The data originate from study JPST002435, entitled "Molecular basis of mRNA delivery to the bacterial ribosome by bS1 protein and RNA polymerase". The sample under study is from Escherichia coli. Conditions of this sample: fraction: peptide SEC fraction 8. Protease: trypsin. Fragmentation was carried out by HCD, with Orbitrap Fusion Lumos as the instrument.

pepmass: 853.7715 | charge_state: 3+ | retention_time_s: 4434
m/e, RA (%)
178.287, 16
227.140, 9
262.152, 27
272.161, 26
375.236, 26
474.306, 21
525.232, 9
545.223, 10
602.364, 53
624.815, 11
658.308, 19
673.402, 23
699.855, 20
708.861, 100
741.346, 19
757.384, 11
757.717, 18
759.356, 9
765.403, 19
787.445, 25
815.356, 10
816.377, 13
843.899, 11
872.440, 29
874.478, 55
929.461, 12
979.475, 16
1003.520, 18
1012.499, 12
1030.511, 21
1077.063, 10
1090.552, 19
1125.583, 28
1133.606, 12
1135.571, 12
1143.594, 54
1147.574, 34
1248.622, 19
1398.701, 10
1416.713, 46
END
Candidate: SAIPMGC[Carbamidomethyl]VLTLPATGSESNAGAVISR
How sure: 0.99
Theoretical neutral mass: 2558.2833 Da
Precursor mass error: +3.7 ppm
Bonds covered: 16 of 25
Protein: NADPH-dependent aldehyde reductase YqhD (yqhD, Q46856)
Organism: Escherichia coli
Fragment annotation: 708.861 y15++; 874.478 y9+; 1143.594 b11+; 602.364 y6+; 1416.713 y15+; 1147.574 y12+; 1125.583 b11-H2O+; 262.152 y2+; 375.236 y3+; 272.161 b3+; 787.445 y8+; 673.402 y7+; 1030.511 b10+; 474.306 y4+; 699.855 y15-H2O++; 1090.552 y11+; 658.308 int PMGC[Carbamidomethyl]VL; 1248.622 y13+; 765.403 y16++; 1003.520 y10+; 816.377 b8+; 1135.571 y23-H2O++; 929.461 b9+; 1012.499 b10-H2O+; 624.815 y13++; 1398.701 y15-H2O+; 545.223 int PMGC[Carbamidomethyl]V